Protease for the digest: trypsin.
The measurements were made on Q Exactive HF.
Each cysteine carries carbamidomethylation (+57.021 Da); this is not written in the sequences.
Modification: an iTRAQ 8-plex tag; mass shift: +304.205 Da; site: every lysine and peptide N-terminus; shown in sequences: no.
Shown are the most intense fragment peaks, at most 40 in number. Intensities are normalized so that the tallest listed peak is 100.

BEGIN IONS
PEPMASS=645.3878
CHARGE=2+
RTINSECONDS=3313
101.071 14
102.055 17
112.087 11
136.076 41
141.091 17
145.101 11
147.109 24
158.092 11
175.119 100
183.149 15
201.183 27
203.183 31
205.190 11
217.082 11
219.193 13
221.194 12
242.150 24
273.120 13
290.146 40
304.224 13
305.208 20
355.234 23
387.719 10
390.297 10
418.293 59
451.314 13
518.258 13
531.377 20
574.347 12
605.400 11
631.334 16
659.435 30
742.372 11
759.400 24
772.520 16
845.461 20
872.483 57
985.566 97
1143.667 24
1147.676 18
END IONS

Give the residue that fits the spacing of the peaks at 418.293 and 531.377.
Observed 113.084, residue mass 113.084, matched to leucine or isoleucine (L/I).

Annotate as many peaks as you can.
mz,ion
175.119,y1
290.146,y2
518.258,y4
631.334,y5
759.400,y6
872.483,y7
418.293,b1
531.377,b2
659.435,b3
772.520,b4
158.092,y1-17
273.120,y2-17
742.372,y6-17
390.297,a1
242.150,int. LQ
355.234,int. LQL
101.071,imm. Q
102.055,imm. E
112.087,imm. R-17

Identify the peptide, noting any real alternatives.
LLQLVEDR (almost certain)

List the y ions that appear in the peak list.
y1, y2, y4, y5, y6 and y7.

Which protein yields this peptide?
Probable ATP-dependent RNA helicase DDX5 (DDX5, A0A452EA69), residues 479 to 486 (other genes whose proteins hold it: 2).